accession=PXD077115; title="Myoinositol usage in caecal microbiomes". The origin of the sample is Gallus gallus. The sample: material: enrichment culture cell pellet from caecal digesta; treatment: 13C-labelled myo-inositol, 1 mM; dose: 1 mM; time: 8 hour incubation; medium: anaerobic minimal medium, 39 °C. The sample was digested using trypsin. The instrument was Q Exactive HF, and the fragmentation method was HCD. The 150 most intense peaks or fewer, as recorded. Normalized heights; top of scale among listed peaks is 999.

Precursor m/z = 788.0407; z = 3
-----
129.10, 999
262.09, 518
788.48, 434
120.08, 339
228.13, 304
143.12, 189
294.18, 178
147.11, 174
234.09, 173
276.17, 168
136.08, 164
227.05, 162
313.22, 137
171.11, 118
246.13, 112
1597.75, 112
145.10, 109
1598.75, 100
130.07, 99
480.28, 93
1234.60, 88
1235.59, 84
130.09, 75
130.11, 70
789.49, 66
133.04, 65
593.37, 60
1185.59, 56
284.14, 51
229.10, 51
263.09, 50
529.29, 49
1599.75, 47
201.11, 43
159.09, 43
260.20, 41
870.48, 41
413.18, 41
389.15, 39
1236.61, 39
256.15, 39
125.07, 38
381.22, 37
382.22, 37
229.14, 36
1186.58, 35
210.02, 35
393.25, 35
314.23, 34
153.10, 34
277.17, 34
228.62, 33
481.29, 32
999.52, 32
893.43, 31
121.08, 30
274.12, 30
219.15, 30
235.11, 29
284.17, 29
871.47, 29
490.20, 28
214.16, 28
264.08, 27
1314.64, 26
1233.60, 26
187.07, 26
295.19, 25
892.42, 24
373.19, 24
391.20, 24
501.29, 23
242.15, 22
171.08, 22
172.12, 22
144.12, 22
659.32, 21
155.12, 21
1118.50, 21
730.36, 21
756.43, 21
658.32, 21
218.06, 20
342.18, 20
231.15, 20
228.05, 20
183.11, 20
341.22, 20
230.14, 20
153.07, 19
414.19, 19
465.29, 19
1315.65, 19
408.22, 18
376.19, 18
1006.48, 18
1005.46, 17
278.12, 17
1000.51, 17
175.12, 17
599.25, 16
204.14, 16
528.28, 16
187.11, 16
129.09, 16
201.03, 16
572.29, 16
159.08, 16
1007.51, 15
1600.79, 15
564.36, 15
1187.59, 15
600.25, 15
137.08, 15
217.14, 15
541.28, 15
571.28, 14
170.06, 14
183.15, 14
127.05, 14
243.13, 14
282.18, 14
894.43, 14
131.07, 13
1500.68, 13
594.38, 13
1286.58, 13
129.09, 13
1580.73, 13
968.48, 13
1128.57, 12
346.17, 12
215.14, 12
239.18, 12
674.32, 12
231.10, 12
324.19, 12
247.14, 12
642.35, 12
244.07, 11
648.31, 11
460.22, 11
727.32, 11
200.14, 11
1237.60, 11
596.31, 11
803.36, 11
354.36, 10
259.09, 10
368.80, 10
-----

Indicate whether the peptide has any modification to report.
Yes, the following: carbamidomethylation on C2.

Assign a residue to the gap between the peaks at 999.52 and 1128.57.
The residue matching the gap of 129.05 is glutamate (E), residue mass 129.04.

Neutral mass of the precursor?
2361.100 Da, calculated as (m/z − 1.00728) × 3.

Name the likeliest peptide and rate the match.
TC[Carbamidomethyl]IDFKPWEGEENYISVFK
Probability: 99%

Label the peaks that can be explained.
120.08: imm. F
121.08: imm. F isotope
129.10: y1-H2O
130.09: y1-NH3
130.11: y1-H2O isotope
133.04: imm. C(cam)
136.08: imm. Y
137.08: imm. Y isotope
147.11: y1
159.09: imm. W
234.09: a2
244.07: b2-H2O
262.09: b2
263.09: b2 isotope
276.17: y2-H2O
277.17: y2-H2O isotope
294.18: y2
295.19: y2 isotope
376.19: IDF internal
389.15: C[Carbamidomethyl]ID internal
391.20: DFK internal
393.25: y3
413.18: PWE internal
414.19: PWE internal isotope
480.28: y4
481.29: y4 isotope
490.20: b4
593.37: y5
594.38: y5 isotope
599.25: PWEGE internal
756.43: y6
870.48: y7
999.52: y8
1128.57: y9
1185.59: y10
1314.64: y11
1315.65: y11 isotope
1580.73: y13-NH3
1597.75: y13
1598.75: y13 isotope
1599.75: y13 2nd isotope
Likely co-fragmented peptide: VAGIPMIYASYGFGK, 2+, precursor 787.41. Ions: b2 171.11, y2 204.14, b3 228.13, b4 341.22, y4 408.22, y6 658.32, y8 892.42, y11 1233.60